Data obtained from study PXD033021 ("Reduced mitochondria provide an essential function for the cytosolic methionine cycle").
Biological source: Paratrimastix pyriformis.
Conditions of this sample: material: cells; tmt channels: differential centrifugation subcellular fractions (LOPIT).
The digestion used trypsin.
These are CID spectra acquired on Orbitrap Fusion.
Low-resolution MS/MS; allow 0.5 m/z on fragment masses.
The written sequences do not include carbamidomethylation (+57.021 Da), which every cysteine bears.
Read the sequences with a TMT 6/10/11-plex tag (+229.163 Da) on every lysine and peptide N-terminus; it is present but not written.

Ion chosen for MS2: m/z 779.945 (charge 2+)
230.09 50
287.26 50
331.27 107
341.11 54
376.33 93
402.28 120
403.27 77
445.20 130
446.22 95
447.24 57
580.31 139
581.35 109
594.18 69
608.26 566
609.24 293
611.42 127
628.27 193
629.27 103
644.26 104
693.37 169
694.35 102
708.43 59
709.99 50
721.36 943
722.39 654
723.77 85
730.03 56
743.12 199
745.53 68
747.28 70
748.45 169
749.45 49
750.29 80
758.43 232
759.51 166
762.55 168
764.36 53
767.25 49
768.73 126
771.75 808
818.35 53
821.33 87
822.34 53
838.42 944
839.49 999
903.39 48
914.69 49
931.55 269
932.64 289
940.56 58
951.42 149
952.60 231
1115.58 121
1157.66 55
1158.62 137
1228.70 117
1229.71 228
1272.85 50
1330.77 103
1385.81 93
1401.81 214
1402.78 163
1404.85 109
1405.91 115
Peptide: TNYIPLPENIR, 99%
Elemental formula: C68[13C]4H116N17[15N]O20
Calculated monoisotopic mass: 1557.8718 Da
Intensity explained: 46%
Bond coverage: 7 of 10
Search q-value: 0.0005
Protein: Xenotropic and polytropic retrovirus receptor 1 (PAPYR_7156, A0ABQ8UDK2)
Residues whose order the peaks leave open: P7-E8, N9-R11
Labelled peaks: 331.27 [b1] | 402.28 [y3] | 445.20 [b2] | 580.31 [a3] | 608.26 [b3] | 609.24 [b3 13C] | 628.27 [y5] | 629.27 [y5 13C] | 693.37 [a4] | 721.36 [b4] | 771.75 [precursor-NH3^2+] | 818.35 [b5] | 821.33 [y7-NH3] | 822.34 [y7-NH3 13C] | 838.42 [y7] | 931.55 [b6] | 951.42 [y8] | 1157.66 [b8] | 1228.70 [y10]